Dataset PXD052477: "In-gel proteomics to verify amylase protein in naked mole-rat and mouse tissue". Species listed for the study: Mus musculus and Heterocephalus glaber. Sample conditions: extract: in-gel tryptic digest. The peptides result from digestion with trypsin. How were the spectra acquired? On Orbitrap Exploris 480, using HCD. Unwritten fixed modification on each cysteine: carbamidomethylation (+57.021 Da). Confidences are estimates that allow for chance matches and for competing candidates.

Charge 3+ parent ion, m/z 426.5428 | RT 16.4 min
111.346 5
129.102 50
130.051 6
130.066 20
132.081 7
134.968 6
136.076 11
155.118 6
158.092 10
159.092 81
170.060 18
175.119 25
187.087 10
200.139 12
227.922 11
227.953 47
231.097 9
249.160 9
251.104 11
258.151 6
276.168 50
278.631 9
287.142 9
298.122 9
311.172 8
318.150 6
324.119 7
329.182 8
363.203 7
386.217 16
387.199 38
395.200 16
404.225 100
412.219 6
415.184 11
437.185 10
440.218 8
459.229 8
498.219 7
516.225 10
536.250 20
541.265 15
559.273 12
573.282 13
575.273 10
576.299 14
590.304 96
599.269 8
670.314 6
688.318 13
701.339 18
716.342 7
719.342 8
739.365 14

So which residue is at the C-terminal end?
Arginine (R).

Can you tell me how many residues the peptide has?
Number of residues: 10.

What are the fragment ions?
158.092 is y1-NH3, 159.092 is W immonium, 175.119 is y1, 200.139 is b2, 231.097 is internal ET, 276.168 is y2, 287.142 is y4-NH3++, 311.172 is b3-H2O, 329.182 is b3, 386.217 is y3-H2O, 387.199 is y3-NH3, 404.225 is y3, 440.218 is b4-H2O, 541.265 is b5-H2O, 559.273 is b5, 573.282 is y4-NH3, 590.304 is y4, 688.318 is b6, 701.339 is y5-H2O, 719.342 is y5

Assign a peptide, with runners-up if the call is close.
AKEETEWQTR
ID confidence: 0.99